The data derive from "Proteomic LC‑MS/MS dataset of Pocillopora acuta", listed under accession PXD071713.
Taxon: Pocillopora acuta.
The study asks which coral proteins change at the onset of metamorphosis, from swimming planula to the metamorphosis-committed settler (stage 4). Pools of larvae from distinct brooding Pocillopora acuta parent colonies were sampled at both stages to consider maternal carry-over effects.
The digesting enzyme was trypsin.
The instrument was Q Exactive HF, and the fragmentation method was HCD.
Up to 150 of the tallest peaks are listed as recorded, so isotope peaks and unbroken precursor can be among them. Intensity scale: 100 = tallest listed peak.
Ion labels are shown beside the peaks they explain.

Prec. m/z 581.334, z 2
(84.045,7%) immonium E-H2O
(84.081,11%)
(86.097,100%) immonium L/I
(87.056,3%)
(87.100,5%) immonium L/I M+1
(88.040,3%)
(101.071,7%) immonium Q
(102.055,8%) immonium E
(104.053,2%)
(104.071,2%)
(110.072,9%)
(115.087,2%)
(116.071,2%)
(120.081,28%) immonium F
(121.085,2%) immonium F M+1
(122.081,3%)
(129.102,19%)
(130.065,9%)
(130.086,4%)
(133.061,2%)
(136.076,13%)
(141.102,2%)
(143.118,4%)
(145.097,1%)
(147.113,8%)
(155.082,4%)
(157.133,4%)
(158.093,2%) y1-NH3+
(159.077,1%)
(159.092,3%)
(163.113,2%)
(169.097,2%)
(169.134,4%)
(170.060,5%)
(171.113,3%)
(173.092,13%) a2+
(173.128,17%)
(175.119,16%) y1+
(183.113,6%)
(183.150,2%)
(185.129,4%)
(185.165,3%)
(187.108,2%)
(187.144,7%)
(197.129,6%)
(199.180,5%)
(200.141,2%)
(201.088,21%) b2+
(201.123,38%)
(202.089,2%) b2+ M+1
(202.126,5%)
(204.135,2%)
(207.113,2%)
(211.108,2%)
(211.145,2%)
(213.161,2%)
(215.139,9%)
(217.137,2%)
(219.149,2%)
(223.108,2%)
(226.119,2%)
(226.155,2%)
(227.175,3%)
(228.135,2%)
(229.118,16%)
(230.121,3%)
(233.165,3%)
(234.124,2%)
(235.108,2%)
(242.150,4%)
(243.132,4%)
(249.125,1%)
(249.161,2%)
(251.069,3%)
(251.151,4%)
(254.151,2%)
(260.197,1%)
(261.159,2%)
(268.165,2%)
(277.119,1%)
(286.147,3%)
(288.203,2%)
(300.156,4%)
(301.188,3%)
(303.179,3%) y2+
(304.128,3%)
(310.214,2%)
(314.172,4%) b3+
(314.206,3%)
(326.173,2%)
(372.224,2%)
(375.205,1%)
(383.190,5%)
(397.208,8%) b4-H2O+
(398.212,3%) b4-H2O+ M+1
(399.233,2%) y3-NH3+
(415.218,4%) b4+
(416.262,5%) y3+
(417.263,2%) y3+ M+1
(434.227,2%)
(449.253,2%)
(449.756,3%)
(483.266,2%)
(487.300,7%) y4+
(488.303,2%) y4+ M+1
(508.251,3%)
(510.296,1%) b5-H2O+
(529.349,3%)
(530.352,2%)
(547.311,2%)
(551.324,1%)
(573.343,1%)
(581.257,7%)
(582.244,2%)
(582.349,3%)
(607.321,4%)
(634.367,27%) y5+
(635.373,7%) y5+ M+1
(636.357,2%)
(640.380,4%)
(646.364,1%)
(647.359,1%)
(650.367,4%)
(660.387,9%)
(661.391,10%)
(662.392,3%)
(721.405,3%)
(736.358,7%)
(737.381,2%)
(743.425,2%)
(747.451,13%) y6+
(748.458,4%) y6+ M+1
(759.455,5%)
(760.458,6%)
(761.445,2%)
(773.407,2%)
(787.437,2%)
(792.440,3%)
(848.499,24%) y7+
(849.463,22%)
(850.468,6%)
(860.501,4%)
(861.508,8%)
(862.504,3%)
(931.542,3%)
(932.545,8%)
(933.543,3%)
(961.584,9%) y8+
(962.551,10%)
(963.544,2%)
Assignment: AEITIFALQR - 0.99
Modifications: none | Formula: C53H88N14O15 | Matched intensity: 40% | Measured neutral mass: 1160.653 Da